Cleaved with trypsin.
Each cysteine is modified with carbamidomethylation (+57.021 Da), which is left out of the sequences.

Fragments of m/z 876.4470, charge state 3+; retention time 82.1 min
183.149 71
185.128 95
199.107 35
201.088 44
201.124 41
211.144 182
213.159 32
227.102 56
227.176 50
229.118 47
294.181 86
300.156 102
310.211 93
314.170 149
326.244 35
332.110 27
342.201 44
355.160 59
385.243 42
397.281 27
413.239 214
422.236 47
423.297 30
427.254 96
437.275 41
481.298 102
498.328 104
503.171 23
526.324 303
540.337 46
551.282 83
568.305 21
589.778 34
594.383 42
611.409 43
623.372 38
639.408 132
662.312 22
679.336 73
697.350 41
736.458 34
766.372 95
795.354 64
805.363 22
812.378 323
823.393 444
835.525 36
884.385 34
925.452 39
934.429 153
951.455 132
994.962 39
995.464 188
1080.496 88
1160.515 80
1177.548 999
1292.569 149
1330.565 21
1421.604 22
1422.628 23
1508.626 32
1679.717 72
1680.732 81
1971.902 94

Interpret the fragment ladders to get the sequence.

The precursor at m/z 876.4470 with charge 3+ has a neutral mass of 2626.319 Da.

Stepping through the y ions from the C-terminus, beginning from water plus a proton (19.018):
y2 294.181: +275.163 = a gap, perhaps F + K
y3 422.236: +128.055 = Q
y4 551.282: +129.046 = E
y5 679.336: +128.054 = Q
y6 766.372: +87.036 = S
y7 823.393: +57.021 = G
y8 951.455: +128.062 = Q
y9 1080.496: +129.041 = E
y10 1177.548: +97.052 = P
y11 1292.569: +115.021 = D
y12 1421.604: +129.035 = E
y? 1679.717: +258.113 = a gap of unknown composition
Mass difference, last y ion to MH+: 947.61 = a gap of unknown composition

The b ladder begins at 1.007 (a proton) and is read from the N-terminus:
b2 185.128: +184.121 = a gap, perhaps A + L/I
b3 314.170: +129.042 = E
b4 413.239: +99.069 = V
b5 526.324: +113.085 = L/I
b6 639.408: +113.084 = L/I
b7 736.458: +97.050 = P

b 736.458 plus y 1679.717 differs from the neutral mass plus two protons by 212.16 = a gap, perhaps L/I + V

So far the sequence reads {184.121}EVLLP{212.16}{258.113}EDPEQGSQEQ{275.163}, with masses in place of the unread parts. Read L as L or I.

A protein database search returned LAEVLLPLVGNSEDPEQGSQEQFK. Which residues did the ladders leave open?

- LA: calculated 184.121, observed 184.121
- LV: calculated 212.152, observed 212.16
- GNS: calculated 258.096, observed 258.113
- FK: calculated 275.163, observed 275.163
Calculated mass 2626.313 Da; observed 2626.319 Da.

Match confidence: 99%
Explained peaks: 183.149 [int. LP-CO] | 185.128 [b2] | 199.107 [int. PE-CO] | 201.088 [int. AE] | 201.124 [int. EV-CO] | 211.144 [int. LP] | 213.159 [int. VL] | 227.102 [int. PE] | 227.176 [int. LL] | 229.118 [int. EV] | 294.181 [y2] | 300.156 [int. AEV] | 310.211 [int. PLV] | 314.170 [b3] | 326.244 [int. VLL] | 332.110 [int. SED] | 342.201 [int. EVL] | 355.160 [int. PEQ] | 385.243 [a4] | 413.239 [b4] | 422.236 [y3] | 423.297 [int. VLLP] | 498.328 [a5] | 526.324 [b5] | 551.282 [y4] | 568.305 [int. PLVGNS] | 611.409 [a6] | 639.408 [b6] | 662.312 [y5-NH3] | 679.336 [y5] | 736.458 [b7] | 766.372 [y6] | 823.393 [y7] | 934.429 [y8-NH3] | 951.455 [y8] | 994.962 [y18^2] | 1080.496 [y9] | 1160.515 [y10-NH3] | 1177.548 [y10] | 1292.569 [y11] | 1421.604 [y12] | 1679.717 [y15] | 1680.732 [y15+i] | 1971.902 [y18-NH3]